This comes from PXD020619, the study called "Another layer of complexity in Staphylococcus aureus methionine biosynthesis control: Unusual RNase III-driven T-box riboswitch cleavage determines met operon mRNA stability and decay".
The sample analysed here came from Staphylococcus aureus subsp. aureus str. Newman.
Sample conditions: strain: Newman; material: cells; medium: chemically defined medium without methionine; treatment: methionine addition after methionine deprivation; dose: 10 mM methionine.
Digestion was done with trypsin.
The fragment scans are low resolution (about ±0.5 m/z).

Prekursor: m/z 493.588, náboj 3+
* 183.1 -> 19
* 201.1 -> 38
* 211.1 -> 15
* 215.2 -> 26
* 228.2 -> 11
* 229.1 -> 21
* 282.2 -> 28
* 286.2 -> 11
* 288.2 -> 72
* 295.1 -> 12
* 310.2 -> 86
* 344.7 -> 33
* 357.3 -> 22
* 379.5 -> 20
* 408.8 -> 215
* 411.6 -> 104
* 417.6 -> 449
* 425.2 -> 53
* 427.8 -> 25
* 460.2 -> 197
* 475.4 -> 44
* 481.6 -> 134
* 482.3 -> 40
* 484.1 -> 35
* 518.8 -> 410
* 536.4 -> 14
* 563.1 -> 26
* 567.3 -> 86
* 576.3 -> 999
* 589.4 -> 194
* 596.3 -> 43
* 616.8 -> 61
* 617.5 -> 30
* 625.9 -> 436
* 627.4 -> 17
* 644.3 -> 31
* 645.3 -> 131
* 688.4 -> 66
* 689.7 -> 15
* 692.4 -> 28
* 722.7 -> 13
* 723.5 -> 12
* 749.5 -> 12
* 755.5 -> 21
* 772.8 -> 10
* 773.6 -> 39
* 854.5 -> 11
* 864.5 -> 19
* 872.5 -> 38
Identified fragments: 576.3 [y10(2+)], 417.6 [y11(3+)], 625.9 [y11(2+)], 518.8 [y9(2+)], 408.8 [y7(2+)], 460.2 [y4], 589.4 [y5], 481.6 [y8-H2O(2+)], 645.3 [b6-H2O], 310.2 [b3-H2O], 567.3 [y10-H2O(2+)], 288.2 [y2], 688.4 [y6], 425.2 [b4-H2O], 596.3 [b11(2+)], 482.3 [b5-H2O], 201.1 [a2], 872.5 [b8-H2O], 344.7 [y6(2+)], 229.1 [b2]
Best hit: EVVDGYKVEGDLR
Conf.: 0.99
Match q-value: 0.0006
Stretches of unproven order: E1-V2, G5-Y6, G10-D11, L12-R13